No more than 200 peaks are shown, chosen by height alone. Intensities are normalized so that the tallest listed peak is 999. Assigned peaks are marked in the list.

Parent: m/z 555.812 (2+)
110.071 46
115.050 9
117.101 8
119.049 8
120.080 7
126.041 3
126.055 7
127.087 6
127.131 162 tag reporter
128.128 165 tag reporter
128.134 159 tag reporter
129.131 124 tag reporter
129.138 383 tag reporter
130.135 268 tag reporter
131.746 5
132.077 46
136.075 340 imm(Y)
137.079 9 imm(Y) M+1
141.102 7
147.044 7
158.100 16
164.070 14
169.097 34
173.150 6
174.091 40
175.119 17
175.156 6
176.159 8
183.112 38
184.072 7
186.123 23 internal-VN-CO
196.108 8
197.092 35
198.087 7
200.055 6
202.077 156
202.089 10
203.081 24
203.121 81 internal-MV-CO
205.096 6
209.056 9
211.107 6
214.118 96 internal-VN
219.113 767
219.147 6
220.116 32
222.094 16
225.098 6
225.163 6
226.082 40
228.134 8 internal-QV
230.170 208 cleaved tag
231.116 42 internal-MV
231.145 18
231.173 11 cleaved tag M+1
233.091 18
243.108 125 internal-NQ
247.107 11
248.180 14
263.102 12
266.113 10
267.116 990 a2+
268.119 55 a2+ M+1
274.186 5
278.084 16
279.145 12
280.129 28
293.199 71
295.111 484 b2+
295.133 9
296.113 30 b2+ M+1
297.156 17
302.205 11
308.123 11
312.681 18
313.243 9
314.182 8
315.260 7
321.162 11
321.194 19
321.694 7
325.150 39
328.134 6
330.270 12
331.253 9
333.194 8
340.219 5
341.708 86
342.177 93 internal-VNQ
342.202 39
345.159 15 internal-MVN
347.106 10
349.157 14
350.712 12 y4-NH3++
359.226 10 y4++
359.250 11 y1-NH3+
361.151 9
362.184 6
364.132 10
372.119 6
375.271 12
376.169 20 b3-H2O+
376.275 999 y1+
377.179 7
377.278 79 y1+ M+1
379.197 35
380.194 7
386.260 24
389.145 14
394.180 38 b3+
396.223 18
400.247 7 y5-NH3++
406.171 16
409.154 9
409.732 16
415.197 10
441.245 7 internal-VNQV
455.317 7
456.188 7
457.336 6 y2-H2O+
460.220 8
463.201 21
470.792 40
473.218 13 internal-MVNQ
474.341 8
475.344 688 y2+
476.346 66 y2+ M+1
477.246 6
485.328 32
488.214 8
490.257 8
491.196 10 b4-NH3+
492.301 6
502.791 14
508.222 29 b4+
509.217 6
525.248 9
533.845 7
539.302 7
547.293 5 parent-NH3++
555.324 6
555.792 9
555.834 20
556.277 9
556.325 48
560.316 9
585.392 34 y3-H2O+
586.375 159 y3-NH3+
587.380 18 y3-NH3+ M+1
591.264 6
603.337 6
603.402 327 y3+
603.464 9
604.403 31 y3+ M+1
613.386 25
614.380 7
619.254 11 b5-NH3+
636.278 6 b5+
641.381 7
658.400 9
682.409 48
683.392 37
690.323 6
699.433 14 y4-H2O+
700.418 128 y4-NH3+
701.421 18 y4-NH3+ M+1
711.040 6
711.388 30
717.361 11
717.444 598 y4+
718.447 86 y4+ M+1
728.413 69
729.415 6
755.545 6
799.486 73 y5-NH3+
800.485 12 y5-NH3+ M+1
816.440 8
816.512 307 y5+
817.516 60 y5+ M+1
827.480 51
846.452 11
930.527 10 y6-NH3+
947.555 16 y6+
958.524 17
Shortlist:
  YMVNQVK(tmt) | 99%
Modifications: a TMT 6/10/11-plex tag on K7 | Elemental formula: C47[13C]4H84N11[15N]O13S | Theoretical neutral mass: 1109.6106 Da | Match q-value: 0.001 | Stretches of unproven order: none

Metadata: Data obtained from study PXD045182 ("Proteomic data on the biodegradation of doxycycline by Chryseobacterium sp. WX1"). Source species: Chryseobacterium sp. P567. Conditions of this sample: strain: WX1; material: cells; time: 24 h; medium: doxycycline degradation medium. enzyme=trypsin. The instrument in this experiment was Orbitrap Exploris 480; ions were fragmented by HCD.